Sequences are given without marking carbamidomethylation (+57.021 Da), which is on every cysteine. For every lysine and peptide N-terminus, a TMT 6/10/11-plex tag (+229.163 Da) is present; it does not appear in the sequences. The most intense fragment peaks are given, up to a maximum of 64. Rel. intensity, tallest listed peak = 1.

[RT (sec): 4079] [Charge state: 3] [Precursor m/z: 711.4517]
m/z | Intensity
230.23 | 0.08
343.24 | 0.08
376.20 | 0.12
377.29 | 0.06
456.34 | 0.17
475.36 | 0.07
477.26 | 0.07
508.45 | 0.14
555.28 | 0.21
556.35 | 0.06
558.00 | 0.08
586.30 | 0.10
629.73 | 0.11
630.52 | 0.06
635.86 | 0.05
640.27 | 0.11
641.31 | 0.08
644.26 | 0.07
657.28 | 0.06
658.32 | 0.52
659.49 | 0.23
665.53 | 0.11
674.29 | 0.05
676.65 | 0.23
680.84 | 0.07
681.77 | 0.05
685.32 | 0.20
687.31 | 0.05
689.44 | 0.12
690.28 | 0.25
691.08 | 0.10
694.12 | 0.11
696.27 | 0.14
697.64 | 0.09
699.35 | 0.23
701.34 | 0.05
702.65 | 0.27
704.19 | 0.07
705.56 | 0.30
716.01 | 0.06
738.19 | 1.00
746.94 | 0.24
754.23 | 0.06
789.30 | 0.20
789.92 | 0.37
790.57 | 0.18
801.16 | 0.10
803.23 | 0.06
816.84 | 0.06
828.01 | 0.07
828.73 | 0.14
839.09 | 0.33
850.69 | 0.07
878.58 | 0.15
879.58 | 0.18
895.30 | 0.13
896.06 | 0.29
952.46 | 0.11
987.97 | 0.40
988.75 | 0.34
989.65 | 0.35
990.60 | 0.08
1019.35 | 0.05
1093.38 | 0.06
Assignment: LLVFTASGVKPQGK (near certain, 99%)
Mods: only the fixed ones
Precursor error: -0.2 ppm
Intensity explained: 41%
Cleavages seen: 12 of 13
Organism: Mus musculus
Identified fragments: b1 (343.24), y1 (376.20), b2 (456.34), y5++ (508.45), b3 (555.28), b3 iso1 (556.35), y6++ (558.00), y7++ (586.30), y8++ (629.73), y4-H2O (640.27), y4 (658.32), y4 iso1 (659.49), y9++ (665.53), prec-H2O+++ (705.56), y10++ (716.01), b10++ (738.19), y11++ (789.92), y12++ (839.09), b12++ (850.69)

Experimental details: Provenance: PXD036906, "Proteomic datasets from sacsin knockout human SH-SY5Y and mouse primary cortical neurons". Sample source (organism): Mus musculus. The peptides come from proteins digested with trypsin. Ion dissociation was performed by CID. Low-resolution MS/MS; allow 0.5 m/z on fragment masses.